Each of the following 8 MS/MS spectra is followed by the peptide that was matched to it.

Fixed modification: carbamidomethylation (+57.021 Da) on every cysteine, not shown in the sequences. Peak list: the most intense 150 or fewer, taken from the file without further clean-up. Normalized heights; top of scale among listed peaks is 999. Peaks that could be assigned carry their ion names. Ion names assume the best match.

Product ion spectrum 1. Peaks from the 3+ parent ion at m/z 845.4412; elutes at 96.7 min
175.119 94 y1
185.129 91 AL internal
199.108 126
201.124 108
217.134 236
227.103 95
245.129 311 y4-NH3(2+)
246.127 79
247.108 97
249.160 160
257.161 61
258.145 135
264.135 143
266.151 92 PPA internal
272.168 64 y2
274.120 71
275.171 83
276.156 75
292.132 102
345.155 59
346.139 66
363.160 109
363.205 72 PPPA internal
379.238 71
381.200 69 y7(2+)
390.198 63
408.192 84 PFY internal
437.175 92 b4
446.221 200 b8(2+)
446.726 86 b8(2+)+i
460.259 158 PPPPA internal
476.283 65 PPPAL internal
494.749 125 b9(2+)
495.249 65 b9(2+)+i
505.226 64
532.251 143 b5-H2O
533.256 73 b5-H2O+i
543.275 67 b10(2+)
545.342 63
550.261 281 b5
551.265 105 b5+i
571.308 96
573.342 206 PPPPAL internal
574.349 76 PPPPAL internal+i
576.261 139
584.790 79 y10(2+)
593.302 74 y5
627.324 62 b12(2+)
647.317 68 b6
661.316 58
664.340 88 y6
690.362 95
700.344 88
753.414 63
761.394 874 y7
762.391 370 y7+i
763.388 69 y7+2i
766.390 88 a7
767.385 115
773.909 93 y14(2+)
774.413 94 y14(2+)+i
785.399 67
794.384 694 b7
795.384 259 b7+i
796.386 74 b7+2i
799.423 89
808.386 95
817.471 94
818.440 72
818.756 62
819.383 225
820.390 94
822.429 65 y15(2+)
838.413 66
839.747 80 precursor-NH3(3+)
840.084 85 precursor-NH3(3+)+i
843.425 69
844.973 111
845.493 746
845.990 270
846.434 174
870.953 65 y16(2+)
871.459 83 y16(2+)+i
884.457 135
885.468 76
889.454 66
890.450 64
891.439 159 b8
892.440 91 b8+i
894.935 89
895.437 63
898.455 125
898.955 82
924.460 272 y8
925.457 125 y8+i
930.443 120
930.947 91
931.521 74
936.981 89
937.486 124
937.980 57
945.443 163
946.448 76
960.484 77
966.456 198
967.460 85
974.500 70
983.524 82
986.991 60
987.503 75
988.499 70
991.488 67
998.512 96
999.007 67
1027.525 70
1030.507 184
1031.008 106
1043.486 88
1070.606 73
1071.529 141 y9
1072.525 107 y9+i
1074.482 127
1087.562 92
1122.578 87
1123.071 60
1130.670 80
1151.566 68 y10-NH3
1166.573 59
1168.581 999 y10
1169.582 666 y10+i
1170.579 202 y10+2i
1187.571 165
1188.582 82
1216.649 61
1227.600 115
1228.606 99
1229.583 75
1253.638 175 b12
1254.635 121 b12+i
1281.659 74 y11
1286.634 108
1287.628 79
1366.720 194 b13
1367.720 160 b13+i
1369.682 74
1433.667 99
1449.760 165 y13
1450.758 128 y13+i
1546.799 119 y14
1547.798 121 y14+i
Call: [-17.0265]-QSHTLPFPPPPALPFYPASAYPR
Conf.: 99%
Intensity explained: 52%
From protein: Constitutive coactivator of PPAR-gamma-like protein 1 (FAM120A, Q9NZB2)
Position in protein: 851-873
Neutral mass: 2533.302 Da

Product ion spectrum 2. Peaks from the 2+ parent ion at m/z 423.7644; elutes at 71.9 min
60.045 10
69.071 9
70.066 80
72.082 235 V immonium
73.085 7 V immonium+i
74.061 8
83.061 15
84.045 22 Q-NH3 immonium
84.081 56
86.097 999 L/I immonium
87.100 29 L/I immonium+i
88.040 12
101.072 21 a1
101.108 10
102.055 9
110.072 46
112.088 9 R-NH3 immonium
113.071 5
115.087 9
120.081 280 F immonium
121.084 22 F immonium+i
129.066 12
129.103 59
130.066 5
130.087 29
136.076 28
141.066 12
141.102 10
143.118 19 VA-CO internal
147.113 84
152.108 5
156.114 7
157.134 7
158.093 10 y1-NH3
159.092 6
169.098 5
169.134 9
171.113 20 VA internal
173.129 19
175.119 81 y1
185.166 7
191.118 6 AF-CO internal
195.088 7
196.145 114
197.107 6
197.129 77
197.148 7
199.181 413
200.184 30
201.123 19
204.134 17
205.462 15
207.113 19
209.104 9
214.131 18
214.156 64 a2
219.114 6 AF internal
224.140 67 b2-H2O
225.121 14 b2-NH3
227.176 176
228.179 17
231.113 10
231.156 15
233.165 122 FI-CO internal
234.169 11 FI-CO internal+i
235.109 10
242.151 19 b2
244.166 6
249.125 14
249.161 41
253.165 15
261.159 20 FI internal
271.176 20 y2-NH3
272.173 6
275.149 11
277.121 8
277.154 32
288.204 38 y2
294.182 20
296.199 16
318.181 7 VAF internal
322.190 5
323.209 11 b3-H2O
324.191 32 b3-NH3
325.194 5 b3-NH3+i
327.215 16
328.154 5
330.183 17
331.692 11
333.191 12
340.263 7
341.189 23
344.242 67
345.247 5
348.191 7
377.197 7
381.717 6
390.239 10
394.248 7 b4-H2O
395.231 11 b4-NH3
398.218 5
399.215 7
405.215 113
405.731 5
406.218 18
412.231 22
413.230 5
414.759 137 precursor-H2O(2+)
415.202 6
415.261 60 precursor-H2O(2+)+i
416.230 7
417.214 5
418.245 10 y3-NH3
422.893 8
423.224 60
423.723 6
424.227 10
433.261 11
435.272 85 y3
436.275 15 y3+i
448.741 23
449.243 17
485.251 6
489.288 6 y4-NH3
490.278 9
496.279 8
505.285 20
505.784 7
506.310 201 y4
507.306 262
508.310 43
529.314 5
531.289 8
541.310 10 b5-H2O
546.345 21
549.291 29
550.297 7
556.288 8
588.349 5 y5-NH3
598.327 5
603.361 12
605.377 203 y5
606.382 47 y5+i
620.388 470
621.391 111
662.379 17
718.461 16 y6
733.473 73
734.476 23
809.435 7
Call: QLVAFIR
Conf.: 99%
Intensity explained: 47%
From protein: DnaJ homolog subfamily C member 21 (DNAJC21, Q5F1R6)
Position in protein: 205-211
Neutral mass: 845.514 Da

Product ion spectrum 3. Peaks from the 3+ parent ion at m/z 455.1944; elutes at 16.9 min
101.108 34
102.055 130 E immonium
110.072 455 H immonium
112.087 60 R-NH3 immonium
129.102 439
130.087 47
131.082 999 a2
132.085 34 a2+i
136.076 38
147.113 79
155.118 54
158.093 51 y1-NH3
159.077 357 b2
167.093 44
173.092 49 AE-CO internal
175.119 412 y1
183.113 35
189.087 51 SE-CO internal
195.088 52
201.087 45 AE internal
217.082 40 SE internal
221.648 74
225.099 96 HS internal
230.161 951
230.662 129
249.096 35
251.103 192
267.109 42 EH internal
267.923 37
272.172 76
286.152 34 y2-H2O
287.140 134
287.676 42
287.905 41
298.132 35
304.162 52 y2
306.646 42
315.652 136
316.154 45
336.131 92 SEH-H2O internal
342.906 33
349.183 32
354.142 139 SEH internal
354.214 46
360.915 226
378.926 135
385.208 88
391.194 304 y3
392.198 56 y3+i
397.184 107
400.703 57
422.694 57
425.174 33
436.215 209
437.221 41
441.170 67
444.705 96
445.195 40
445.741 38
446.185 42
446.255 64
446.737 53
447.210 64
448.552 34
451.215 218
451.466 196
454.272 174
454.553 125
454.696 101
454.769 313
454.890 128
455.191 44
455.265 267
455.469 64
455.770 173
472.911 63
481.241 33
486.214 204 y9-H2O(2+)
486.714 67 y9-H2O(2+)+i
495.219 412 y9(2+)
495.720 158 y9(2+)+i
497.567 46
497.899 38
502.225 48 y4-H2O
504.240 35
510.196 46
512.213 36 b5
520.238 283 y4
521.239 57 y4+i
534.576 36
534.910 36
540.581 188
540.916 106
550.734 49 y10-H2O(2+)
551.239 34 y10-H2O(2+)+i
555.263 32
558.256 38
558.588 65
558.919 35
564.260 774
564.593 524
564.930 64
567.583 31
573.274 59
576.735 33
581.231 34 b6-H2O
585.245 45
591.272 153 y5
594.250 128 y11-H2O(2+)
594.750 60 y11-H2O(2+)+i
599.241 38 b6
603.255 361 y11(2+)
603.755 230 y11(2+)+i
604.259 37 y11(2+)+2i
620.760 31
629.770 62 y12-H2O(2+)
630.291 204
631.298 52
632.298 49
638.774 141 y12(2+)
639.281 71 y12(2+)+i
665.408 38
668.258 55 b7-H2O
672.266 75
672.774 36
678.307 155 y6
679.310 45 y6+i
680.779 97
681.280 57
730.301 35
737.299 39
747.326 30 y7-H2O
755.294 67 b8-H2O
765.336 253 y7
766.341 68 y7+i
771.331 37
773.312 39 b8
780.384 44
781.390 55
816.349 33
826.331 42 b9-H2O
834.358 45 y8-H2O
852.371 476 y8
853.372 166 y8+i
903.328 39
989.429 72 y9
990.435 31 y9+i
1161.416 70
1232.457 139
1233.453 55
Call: SASEHSSSAESER
Conf.: 99%
Intensity explained: 44%
From protein: Pre-mRNA-processing factor 40 homolog A (PRPF40A, O75400)
Position in protein: 852-864
Neutral mass: 1362.561 Da

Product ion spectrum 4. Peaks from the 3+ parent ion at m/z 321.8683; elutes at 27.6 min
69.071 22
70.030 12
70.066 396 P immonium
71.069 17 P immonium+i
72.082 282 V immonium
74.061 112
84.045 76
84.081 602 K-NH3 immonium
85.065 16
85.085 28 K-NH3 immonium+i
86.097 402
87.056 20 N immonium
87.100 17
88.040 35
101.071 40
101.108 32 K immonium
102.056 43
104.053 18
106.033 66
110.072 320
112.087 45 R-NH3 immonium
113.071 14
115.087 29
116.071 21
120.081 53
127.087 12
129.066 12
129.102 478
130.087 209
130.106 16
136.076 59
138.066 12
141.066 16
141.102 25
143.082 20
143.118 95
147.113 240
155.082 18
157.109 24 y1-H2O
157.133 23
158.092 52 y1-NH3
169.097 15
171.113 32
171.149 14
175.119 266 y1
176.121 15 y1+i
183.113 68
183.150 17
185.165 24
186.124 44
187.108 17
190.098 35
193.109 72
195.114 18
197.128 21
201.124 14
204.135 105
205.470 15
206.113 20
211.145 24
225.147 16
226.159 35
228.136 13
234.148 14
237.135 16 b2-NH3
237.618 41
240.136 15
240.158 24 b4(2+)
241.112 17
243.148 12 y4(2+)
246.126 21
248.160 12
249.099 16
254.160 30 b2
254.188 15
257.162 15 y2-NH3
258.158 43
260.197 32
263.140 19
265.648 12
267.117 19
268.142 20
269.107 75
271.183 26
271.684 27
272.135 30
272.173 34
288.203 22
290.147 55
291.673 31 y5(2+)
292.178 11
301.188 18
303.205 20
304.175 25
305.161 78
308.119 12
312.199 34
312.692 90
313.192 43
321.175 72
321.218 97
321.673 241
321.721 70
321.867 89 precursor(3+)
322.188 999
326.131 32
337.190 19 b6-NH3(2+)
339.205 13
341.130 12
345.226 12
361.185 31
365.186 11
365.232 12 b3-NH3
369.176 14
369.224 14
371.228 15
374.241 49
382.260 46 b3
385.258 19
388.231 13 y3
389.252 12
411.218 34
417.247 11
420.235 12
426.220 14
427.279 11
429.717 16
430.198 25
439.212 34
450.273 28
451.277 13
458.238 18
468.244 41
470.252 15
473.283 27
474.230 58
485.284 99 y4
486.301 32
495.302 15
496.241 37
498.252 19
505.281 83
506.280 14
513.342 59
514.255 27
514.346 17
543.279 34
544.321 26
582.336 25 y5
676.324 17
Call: RPKPPNVR
Conf.: 90%
Intensity explained: 25%
From protein: Cilia- and flagella-associated protein 97 (CFAP97, Q9P2B7)
Position in protein: 521-528
Neutral mass: 962.583 Da

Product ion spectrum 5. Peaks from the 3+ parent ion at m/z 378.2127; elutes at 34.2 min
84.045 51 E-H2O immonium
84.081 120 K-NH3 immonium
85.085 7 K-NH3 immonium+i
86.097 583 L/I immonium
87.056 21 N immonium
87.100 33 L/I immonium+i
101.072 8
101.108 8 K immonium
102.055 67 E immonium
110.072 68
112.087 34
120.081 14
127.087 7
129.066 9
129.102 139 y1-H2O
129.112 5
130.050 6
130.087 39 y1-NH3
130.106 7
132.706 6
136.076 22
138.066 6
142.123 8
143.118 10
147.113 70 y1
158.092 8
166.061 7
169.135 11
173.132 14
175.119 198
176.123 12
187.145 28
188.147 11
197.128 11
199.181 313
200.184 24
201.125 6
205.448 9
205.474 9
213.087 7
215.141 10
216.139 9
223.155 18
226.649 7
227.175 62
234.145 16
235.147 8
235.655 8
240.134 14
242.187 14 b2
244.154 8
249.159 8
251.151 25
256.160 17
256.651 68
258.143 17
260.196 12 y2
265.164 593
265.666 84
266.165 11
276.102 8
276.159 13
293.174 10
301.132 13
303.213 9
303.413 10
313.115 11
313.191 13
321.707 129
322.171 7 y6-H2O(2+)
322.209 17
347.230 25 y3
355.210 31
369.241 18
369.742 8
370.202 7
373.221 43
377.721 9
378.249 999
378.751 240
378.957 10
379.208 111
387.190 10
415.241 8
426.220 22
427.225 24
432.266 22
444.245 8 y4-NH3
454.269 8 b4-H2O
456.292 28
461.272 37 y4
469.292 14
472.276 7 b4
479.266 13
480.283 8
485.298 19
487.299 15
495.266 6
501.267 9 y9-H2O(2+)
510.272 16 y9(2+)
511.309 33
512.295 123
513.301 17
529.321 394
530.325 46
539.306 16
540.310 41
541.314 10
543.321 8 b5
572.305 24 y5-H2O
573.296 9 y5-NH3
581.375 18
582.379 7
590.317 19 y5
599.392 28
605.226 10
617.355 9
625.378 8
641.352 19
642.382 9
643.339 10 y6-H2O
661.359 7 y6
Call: LKETAENSLK
Conf.: 99%
Intensity explained: 23%
From protein: Heat shock protein 105 kDa (HSPH1, Q92598)
Position in protein: 125-134
Neutral mass: 1131.616 Da

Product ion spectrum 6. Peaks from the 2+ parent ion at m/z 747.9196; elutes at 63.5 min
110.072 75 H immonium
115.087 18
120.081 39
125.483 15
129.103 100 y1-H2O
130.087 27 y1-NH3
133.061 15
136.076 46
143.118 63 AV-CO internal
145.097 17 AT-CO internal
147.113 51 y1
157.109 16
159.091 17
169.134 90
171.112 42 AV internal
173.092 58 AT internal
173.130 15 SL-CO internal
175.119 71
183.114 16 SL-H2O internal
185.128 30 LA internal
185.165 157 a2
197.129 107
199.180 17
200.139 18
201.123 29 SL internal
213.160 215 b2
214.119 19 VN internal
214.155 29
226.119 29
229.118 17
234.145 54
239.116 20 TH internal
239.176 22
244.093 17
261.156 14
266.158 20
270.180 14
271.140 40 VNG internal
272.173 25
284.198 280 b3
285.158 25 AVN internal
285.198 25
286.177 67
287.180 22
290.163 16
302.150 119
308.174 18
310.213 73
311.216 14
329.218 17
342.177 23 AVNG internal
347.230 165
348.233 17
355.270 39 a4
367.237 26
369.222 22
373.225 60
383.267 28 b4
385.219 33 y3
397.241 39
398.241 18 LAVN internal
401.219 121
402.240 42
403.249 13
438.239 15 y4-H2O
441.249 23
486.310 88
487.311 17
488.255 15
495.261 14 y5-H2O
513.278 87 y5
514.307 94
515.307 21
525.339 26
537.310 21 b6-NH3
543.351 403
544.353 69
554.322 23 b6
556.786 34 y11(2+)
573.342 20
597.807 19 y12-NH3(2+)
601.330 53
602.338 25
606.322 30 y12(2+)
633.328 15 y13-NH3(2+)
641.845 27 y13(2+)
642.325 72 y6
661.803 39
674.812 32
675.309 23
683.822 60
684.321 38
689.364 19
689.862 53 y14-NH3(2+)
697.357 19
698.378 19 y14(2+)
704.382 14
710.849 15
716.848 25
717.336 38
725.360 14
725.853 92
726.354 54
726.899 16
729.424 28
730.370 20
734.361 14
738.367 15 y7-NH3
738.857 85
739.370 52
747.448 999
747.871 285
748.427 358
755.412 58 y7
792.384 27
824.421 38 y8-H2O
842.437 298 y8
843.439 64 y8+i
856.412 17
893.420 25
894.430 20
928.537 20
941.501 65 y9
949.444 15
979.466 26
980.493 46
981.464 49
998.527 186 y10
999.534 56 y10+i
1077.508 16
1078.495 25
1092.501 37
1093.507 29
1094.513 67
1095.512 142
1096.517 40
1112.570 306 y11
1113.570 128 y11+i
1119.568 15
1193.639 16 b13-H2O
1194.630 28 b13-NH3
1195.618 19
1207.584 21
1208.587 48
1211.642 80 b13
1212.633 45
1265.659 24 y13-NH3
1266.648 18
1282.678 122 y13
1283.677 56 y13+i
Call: VLAVNGVSLEGATHK
Conf.: 99%
Intensity explained: 38%
From protein: Tyrosine-protein phosphatase non-receptor type 13 (PTPN13, Q12923)
Position in protein: 1418-1432
Neutral mass: 1493.825 Da

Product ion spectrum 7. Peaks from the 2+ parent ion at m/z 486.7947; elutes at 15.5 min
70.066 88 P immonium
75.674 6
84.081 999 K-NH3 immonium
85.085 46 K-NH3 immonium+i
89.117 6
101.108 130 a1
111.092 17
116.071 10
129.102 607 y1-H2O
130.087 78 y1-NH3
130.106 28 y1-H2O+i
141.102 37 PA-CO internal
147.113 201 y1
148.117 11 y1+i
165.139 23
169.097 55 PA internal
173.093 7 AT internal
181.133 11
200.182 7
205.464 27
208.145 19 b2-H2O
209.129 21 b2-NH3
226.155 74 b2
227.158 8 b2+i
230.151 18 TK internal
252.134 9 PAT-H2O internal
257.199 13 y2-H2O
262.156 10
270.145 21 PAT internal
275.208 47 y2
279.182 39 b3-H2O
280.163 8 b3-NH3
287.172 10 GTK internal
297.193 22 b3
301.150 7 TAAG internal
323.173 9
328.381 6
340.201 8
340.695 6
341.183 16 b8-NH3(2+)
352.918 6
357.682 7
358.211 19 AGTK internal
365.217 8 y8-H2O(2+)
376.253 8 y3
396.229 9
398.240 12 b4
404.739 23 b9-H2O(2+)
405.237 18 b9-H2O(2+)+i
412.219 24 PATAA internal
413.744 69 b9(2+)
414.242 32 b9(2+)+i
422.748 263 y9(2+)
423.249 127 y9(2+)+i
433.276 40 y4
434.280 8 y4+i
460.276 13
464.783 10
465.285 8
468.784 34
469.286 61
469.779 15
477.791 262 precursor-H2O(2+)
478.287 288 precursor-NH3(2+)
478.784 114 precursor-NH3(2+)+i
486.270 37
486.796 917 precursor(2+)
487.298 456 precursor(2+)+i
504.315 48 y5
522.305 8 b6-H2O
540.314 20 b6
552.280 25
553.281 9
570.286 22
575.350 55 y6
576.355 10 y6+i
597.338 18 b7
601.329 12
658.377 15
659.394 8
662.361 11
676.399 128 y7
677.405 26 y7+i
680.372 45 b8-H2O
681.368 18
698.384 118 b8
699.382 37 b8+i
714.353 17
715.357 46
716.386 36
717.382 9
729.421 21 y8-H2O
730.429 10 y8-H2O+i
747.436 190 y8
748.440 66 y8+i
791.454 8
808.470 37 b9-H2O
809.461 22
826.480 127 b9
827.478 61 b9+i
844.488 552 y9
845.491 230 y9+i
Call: KPATAAGTKK
Conf.: 99%
Intensity explained: 92%
From protein: Histone H1.3 (H1-3, P16402)
Position in protein: 161-170
Neutral mass: 971.575 Da

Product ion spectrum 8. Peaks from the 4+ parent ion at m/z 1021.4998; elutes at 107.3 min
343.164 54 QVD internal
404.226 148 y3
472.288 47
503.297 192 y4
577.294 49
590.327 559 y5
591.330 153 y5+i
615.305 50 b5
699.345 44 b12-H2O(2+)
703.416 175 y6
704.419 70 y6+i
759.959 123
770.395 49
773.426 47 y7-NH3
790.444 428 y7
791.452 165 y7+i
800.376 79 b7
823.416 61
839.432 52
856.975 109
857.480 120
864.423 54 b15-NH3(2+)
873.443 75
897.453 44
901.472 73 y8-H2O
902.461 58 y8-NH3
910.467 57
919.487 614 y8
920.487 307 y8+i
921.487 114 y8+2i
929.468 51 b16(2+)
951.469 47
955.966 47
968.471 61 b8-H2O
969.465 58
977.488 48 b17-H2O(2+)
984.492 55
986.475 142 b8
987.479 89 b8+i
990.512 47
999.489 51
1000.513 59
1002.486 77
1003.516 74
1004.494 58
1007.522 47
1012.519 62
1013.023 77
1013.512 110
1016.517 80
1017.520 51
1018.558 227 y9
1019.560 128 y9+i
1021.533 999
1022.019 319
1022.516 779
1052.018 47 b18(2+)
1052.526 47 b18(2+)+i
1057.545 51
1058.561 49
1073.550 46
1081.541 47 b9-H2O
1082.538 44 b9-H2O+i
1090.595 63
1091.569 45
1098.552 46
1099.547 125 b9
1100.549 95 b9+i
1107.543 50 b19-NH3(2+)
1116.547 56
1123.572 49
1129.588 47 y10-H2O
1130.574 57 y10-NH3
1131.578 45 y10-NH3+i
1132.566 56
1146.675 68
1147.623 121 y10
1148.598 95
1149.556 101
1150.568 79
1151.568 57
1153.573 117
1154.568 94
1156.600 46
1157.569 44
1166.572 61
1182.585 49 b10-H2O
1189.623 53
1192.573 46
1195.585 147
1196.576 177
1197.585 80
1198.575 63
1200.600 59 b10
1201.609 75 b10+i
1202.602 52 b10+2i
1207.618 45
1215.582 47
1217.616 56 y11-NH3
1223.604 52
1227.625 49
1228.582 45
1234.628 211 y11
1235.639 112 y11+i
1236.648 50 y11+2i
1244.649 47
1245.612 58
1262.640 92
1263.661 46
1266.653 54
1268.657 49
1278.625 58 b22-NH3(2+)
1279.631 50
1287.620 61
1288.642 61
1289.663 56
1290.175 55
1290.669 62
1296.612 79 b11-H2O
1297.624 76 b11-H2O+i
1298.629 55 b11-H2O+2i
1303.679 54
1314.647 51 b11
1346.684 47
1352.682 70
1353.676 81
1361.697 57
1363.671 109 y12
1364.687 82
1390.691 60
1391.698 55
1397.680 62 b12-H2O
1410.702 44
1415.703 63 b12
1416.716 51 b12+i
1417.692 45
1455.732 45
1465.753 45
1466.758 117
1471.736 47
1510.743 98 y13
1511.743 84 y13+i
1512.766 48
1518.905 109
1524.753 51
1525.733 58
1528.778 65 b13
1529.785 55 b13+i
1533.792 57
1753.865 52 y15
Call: EKEEVGQWLTNTIDTLNMQVDQFESEVESLSVQTR
Conf.: 99%
Intensity explained: 45%
From protein: CCR4-NOT transcription complex subunit 3 (CNOT3, O75175)
Position in protein: 120-154
Neutral mass: 4081.970 Da

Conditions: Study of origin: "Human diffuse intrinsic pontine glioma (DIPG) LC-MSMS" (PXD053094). The origin of the sample is Homo sapiens. Sample details: material: anti-Flag immunoprecipitate from whole-cell lysate; extract: Flag affinity pull-down, SDS-PAGE gel bands. Digestion was done with trypsin. The peptide ions were fragmented by HCD; the mass spectrometer was Q Exactive HF.